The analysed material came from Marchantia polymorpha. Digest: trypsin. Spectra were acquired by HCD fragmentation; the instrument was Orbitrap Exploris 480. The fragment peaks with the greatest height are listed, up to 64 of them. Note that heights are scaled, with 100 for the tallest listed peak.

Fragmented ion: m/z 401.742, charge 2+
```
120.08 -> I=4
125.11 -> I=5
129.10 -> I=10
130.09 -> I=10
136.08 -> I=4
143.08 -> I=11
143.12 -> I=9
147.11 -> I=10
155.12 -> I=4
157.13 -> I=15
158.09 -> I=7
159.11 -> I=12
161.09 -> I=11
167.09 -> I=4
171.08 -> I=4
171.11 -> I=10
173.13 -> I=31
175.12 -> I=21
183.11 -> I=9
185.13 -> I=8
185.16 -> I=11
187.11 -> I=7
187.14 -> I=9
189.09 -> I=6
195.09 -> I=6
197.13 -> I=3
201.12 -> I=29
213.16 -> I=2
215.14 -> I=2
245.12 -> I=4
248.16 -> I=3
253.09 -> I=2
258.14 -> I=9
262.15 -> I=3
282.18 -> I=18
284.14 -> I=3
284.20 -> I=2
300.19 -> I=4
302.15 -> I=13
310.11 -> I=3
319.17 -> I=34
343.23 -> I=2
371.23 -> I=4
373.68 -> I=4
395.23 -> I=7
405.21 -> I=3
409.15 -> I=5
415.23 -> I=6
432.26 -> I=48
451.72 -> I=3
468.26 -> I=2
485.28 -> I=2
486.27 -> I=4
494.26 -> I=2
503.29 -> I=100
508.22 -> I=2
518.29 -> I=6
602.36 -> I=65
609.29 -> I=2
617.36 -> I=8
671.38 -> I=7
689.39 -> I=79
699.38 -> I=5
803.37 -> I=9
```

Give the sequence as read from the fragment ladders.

The precursor, m/z 401.742 with charge state 2+, has neutral mass 801.469 Da.

The y series is read from the C-terminus and starts from water plus a proton (19.018):
y1 175.12: +156.10 = R
y2 262.15: +87.03 = S
y3 319.17: +57.02 = G
y4 432.26: +113.09 = L/I
y5 503.29: +71.03 = A
y6 602.36: +99.07 = V
y7 689.39: +87.03 = S
The whole peptide (MH+) lies 113.09 above the last y ion, matching L/I

Take a proton (1.007) as the start and read the b series from the N-terminus:
b2 201.12: +200.11 = a gap (could be L/I + S, or T + V, in either order)
b3 300.19: +99.07 = V
b4 371.23: +71.04 = A

The spectrum matches LSVAIGSR, whose calculated mass is 801.471 Da. These steps cannot tell L from I.

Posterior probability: 0.99
Marked peaks:
* 175.12 = y1
* 262.15 = y2
* 319.17 = y3
* 432.26 = y4
* 503.29 = y5
* 602.36 = y6
* 689.39 = y7
* 201.12 = b2
* 300.19 = b3
* 371.23 = b4
* 158.09 = y1-NH3
* 245.12 = y2-NH3
* 302.15 = y3-NH3
* 415.23 = y4-NH3
* 485.28 = y5-H2O
* 486.27 = y5-NH3
* 671.38 = y7-H2O
* 183.11 = b2-H2O
* 282.18 = b3-H2O
* 173.13 = a2
* 343.23 = a4
* 143.12 = int. VA-CO
* 157.13 = int. AI-CO
* 159.11 = int. SV-CO
* 171.11 = int. VA
* 185.13 = int. AI
* 187.11 = int. SV
* 258.14 = int. SVA
* 284.20 = int. VAI